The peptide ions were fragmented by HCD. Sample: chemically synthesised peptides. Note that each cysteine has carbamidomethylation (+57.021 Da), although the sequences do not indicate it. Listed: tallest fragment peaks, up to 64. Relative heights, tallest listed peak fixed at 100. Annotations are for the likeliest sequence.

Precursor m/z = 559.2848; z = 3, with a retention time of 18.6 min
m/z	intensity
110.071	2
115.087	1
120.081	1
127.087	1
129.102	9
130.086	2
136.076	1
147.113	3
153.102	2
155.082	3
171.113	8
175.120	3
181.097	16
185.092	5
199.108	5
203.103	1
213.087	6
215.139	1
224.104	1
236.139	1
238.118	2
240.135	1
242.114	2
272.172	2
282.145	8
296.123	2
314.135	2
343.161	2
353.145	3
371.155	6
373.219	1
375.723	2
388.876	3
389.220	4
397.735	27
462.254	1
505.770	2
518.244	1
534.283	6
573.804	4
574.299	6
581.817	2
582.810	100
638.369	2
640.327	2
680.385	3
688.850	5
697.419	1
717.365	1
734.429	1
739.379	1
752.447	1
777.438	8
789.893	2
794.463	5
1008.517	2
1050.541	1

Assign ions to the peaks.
{"175.120": "y1", "272.172": "y2", "373.219": "y3", "794.463": "y7", "397.735": "y7^2", "462.254": "y8^2", "505.770": "y9^2", "534.283": "y10^2", "582.810": "y11^2", "640.327": "y12^2", "688.850": "y13^2", "739.379": "y14^2", "789.893": "y15^2", "199.108": "b2", "680.385": "y6-NH3", "777.438": "y7-NH3", "389.220": "y7-NH3^2", "1050.541": "y10-NH3", "573.804": "y11-H2O^2", "574.299": "y11-NH3^2", "181.097": "b2-H2O", "282.145": "b3-H2O", "171.113": "a2", "127.087": "internal PG-CO", "155.082": "internal PG", "185.092": "internal PD-CO", "203.103": "internal TT", "213.087": "internal PD", "224.104": "internal PGS-H2O", "242.114": "internal PGS", "296.123": "internal TPD-H2O", "314.135": "internal TPD", "371.155": "internal PGSE"}

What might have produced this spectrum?
* PTTPDPGSEPPARTPR (high)

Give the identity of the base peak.
m/z 582.810, ion y11^2, the last 11 residues (PGSEPPARTPR), charge 2+.

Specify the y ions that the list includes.
y1, y2, y3, y7, y8, y9, y10, y11, y12, y13, y14 and y15.

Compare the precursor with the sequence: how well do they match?
The calculated value is m/z 559.2848, and the resulting error is 0.0 ppm.

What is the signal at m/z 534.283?
At m/z 534.283: y10^2, corresponding to the last 10 residues (GSEPPARTPR), charge 2+.